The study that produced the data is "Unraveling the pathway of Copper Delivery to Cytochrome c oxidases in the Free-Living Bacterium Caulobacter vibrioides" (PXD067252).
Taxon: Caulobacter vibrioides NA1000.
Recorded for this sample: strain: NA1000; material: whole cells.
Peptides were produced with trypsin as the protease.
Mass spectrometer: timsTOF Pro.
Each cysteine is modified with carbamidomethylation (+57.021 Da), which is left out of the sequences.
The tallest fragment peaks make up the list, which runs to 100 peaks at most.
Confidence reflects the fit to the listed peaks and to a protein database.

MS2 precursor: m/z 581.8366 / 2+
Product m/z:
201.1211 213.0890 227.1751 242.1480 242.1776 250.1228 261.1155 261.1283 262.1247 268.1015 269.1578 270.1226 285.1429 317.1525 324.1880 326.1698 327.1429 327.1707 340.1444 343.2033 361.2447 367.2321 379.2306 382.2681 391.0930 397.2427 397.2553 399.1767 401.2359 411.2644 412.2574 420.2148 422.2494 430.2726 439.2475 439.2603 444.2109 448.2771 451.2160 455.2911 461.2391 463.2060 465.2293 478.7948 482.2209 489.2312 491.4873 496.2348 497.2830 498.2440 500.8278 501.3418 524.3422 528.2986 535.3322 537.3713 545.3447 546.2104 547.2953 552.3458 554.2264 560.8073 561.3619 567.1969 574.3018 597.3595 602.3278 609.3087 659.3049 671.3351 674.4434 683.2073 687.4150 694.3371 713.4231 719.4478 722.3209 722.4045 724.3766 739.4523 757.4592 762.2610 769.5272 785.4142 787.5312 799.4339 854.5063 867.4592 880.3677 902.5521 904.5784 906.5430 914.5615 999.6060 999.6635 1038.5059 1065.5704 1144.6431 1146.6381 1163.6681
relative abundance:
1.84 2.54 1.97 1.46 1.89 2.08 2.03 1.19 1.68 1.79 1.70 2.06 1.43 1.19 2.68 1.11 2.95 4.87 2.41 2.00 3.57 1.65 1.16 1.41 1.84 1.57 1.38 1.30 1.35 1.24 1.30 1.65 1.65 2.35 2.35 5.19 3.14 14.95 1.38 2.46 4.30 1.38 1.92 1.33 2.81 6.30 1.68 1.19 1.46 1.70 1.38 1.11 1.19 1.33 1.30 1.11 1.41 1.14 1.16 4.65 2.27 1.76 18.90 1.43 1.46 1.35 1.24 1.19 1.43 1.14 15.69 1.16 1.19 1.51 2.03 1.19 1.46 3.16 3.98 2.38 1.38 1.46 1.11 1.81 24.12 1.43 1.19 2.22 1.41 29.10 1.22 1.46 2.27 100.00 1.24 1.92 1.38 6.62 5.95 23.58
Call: YPDLLLSTLK - 99%
Error: -5.1 ppm
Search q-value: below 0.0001
Source protein: Circularly permuted ATP-grasp type 2 protein (CCNA_01674, A0A0H3C758)
Neutral mass: 1161.659 Da
Order not fixed by the main ion series: T8-K10
Fragment annotation: 213.0890 = int(PD) | 227.1751 = int(LL) | 261.1283 = b2 | 326.1698 = int(PDL) | 361.2447 = y3 | 430.2726 = y4-H2O | 448.2771 = y4 | 461.2391 = a4 | 489.2312 = b4 | 561.3619 = y5 | 602.3278 = b5 | 674.4434 = y6 | 769.5272 = y7-H2O | 787.5312 = y7 | 902.5521 = y8 | 999.6060 = y9